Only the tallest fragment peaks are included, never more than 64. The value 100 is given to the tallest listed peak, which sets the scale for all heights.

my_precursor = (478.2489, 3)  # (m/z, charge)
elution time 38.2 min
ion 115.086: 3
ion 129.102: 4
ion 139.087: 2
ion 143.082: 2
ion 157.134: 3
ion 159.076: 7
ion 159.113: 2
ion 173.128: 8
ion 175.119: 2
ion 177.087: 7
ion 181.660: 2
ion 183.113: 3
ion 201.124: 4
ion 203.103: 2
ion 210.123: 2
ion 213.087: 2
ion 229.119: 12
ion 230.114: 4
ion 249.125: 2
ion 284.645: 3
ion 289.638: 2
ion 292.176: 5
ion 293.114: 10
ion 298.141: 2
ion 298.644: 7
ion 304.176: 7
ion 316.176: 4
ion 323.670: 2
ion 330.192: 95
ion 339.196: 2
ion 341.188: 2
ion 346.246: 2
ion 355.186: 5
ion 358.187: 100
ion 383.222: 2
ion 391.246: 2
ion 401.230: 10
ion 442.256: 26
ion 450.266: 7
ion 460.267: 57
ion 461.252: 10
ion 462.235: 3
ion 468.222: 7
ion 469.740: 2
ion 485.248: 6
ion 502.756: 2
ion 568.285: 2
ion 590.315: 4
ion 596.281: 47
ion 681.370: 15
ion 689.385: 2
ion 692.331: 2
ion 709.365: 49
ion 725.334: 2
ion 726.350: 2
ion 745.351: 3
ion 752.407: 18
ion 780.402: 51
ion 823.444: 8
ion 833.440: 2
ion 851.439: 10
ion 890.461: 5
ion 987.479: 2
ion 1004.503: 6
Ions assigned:
ion	m/z
y1-18	129.102
a2	201.124
b2	229.119
b3-18	298.141
y3	346.246
y10^2	502.756
y5	590.315
y6	689.385
b8-18	726.350
y8	833.440
y9	890.461
y10-17	987.479
y10	1004.503
Best candidate: LDSINGGSVEDAKK
Estimated probability: 0.90
Other possibilities: none in contention
Mods: none; Elemental formula: C59H101N17O24; Precursor error: +3.0 ppm; Cleavages seen: 7 of 13; Protein match: Transcription termination factor Rho (rho, P9WHF3); Location: 294-307; Protein's organism: Mycobacterium tuberculosis; Precursor neutral mass: 1431.725 Da

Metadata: The sample was taken from Mycobacterium tuberculosis H37Rv. The digesting enzyme was trypsin. Instrument: Orbitrap Eclipse.